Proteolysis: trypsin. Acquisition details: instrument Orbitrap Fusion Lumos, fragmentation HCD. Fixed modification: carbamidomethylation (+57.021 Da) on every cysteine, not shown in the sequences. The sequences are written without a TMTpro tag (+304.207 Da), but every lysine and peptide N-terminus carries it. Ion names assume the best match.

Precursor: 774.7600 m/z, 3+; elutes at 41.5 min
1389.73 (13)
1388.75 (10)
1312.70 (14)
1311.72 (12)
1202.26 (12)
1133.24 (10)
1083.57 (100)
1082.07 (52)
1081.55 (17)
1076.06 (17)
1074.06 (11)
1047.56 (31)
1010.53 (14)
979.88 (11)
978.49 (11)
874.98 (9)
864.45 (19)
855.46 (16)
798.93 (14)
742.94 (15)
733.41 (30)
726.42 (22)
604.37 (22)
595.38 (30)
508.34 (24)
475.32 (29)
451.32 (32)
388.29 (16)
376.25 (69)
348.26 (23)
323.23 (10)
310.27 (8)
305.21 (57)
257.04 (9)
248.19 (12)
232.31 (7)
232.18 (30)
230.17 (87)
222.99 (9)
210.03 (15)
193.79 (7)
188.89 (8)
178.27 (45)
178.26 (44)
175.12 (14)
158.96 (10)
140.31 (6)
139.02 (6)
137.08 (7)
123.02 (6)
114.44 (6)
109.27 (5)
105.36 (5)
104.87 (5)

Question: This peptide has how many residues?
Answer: It has 13 residues.

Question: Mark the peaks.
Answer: b1 376.25; tag ion 305.21; y1 451.32; b4 733.41; y3 595.38; b2 475.32; y2 508.34; a1 348.26; b3 604.37; y4 726.42; b5 864.45; y5 855.46; b9^2 798.93; b6 978.49

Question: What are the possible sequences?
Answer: AVEEMNGKEMSGK
Match confidence: very strong, 99%

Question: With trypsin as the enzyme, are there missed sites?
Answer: 1, C-terminal to K8.

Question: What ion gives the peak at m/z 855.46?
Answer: m/z 855.46 is identified as y5, representing the last 5 residues (EMSGK), charge 1+.